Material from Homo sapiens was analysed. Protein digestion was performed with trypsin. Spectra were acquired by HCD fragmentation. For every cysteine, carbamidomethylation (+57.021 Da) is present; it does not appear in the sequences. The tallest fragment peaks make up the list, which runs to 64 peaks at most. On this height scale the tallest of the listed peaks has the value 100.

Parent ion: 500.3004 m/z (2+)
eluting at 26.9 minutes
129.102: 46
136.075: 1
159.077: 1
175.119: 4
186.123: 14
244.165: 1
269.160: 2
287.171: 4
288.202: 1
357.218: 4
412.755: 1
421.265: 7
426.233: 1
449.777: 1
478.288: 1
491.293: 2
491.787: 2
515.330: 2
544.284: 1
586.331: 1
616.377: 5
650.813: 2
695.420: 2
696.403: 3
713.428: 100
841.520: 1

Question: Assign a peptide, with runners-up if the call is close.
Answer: {"TGKPTNLLR": 0.99}

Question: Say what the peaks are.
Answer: 175.119 -> y1, 288.202 -> y2, 515.330 -> y4, 616.377 -> y5, 713.428 -> y6, 357.218 -> y6++, 841.520 -> y7, 421.265 -> y7++, 449.777 -> y8++, 159.077 -> b2, 287.171 -> b3, 695.420 -> y6-H2O, 696.403 -> y6-NH3, 412.755 -> y7-NH3++, 269.160 -> b3-H2O, 491.293 -> precursor-H2O++, 491.787 -> precursor-NH3++, 186.123 -> internal GK, 426.233 -> internal PTNL

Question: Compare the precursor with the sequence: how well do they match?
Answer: Error -1.0 ppm vs. calculated m/z 500.3009.